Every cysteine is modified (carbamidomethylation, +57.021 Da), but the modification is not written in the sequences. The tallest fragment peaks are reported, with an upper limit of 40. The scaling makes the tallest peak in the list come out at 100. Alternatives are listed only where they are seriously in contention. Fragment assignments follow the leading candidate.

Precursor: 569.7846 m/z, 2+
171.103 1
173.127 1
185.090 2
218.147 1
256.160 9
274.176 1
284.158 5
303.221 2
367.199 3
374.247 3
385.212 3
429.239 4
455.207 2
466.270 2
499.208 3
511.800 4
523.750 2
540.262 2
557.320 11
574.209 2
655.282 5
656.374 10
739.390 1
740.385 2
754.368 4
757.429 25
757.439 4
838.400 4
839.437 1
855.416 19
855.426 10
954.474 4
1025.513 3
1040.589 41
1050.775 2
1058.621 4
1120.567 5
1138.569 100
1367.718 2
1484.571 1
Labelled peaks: 374.247 (y3); 655.282 (y5); 754.368 (y6); 855.416 (y7); 954.474 (y8); 1025.513 (y9); 185.090 (b2); 284.158 (b3); 385.212 (b4); 557.320 (y5-H3PO4); 656.374 (y6-H3PO4); 757.429 (y7-H3PO4); 367.199 (b4-H2O); 466.270 (b5-H2O)
Suggested sequence: [Acetyl]-AAVTVNS[Phospho]AKR
Assignment confidence: 0.99
Modified residues: acetylation on the N-terminus and phosphorylation on S7; Chemical formula: C44H80N15O18P; Share of listed intensity explained: 32%; Bond coverage: 6 of 9

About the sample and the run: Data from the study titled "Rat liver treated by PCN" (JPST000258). Source organism: Rattus rattus. The sample: material: liver. Protein cleavage by trypsin. Data were collected on TripleTOF 5600.